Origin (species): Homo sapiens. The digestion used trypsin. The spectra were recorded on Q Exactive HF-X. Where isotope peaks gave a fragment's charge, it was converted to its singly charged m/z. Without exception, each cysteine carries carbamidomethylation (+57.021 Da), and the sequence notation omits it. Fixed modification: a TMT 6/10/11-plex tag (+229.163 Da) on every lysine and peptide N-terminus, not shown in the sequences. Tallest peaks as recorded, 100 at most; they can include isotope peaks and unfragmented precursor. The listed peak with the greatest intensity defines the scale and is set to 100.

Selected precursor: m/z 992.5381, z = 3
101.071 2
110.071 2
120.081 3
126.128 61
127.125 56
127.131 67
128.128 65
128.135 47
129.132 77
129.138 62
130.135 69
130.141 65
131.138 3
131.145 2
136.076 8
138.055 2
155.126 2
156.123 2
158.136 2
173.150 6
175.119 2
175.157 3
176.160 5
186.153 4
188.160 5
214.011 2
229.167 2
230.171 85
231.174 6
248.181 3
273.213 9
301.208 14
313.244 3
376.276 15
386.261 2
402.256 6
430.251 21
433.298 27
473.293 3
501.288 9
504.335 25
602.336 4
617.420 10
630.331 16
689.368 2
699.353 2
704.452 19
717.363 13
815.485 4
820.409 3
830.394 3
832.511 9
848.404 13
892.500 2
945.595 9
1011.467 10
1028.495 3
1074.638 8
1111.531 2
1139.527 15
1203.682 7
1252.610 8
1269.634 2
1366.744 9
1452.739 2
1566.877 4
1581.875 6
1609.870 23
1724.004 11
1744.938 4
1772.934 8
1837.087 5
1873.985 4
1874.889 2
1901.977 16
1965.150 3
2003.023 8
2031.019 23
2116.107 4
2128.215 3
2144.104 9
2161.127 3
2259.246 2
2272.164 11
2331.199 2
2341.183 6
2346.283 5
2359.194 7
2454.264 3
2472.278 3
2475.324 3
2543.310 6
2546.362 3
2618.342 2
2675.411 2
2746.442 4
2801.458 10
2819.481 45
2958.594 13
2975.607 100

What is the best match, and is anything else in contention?
AEAESMYQIKYEELQSLAGK (prob. 99%)

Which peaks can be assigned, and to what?
  101.071 immonium Q
  126.128 reporter ion
  127.125 reporter ion
  127.131 reporter ion
  128.128 reporter ion
  128.135 reporter ion
  129.132 reporter ion
  129.138 reporter ion
  130.135 reporter ion
  130.141 reporter ion
  131.138 reporter ion
  131.145 reporter ion
  136.076 immonium Y
  230.171 tag ion
  231.174 tag ion 13C
  273.213 a1+
  301.208 b1+
  376.276 y1+
  402.256 a2+
  430.251 b2+
  433.298 y2+
  501.288 b3+
  504.335 y3+
  602.336 a4+
  617.420 y4+
  630.331 b4+
  689.368 a5+
  699.353 b5-H2O+
  704.452 y5+
  717.363 b5+
  815.485 y6-NH3+
  820.409 a6+
  830.394 b6-H2O+
  832.511 y6+
  848.404 b6+
  945.595 y7+
  1011.467 b7+
  1074.638 y8+
  1111.531 a8+
  1139.527 b8+
  1203.682 y9+
  1252.610 b9+
  1366.744 y10+
  1581.875 a10+
  1609.870 b10+
  1724.004 y11+
  1744.938 a11+
  1772.934 b11+
  1837.087 y12+
  1873.985 a12+
  1901.977 b12+
  1965.150 y13+
  2003.023 a13+
  2031.019 b13+
  2116.107 a14+
  2128.215 y14+
  2144.104 b14+
  2259.246 y15+
  2272.164 b15+
  2331.199 a16+
  2341.183 b16-H2O+
  2346.283 y16+
  2359.194 b16+
  2454.264 b17-H2O+
  2472.278 b17+
  2475.324 y17+
  2543.310 b18+
  2546.362 y18+
  2675.411 y19+
  2975.607 prec+

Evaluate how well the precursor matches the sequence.
Calculated m/z 992.5383 implies an error of -0.2 ppm.